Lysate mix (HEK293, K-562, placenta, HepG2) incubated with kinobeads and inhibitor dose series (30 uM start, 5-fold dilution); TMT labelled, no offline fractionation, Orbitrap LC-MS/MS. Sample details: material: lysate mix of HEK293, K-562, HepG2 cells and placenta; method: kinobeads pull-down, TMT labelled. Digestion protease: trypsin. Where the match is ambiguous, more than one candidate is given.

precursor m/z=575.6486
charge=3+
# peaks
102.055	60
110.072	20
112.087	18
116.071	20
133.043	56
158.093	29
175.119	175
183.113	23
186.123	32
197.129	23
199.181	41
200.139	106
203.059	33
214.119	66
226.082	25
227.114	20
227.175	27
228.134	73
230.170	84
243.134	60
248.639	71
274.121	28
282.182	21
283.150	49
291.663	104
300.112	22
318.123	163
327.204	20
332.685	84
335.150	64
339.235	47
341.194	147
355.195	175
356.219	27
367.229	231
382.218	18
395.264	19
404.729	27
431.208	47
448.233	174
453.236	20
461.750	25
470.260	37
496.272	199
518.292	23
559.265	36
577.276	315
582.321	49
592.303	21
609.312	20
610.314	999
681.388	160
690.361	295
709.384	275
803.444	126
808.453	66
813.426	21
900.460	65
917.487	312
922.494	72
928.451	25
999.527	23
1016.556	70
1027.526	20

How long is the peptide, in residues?
Residue count: 12.

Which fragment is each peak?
{"y1": 175.12, "y2": 335.15, "y3": 448.23, "y4": 577.28, "y5": 690.36, "y6": 803.44, "y7": 917.49, "y8": 1016.56, "b1": 367.23, "b2": 496.27, "b2++": 248.64, "b3": 610.31, "b4": 709.38, "b4++": 355.20, "b5": 808.45, "b5++": 404.73, "b6": 922.49, "b6++": 461.75, "b7++": 518.29, "y1-NH3": 158.09, "y2-NH3": 318.12, "y3-NH3": 431.21, "y4-H2O": 559.27, "y7-NH3": 900.46, "y8-NH3": 999.53, "b3-H2O": 592.30, "b6-NH3++": 453.24, "a1": 339.24, "a3": 582.32, "a4": 681.39, "internal-NV-CO": 186.12, "internal-LI-CO": 199.18, "internal-NL-CO": 200.14, "internal-NV": 214.12, "internal-LI": 227.18, "internal-NL": 228.13, "internal-IE": 243.13, "internal-IC[+57.0215]": 274.12, "internal-VNL": 327.20, "internal-LIE": 356.22, "internal-NLIE": 470.26, "E immonium": 102.06, "H immonium": 110.07, "R-NH3 immonium": 112.09, "C(cam) immonium": 133.04, "intact tag": 230.17}

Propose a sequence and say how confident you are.
1) [+229.1629]-HENVVNLIEIC[+57.0215]R, 0.99

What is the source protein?
Cyclin-dependent kinase 9 (CDK9, P50750), residues 75 to 86.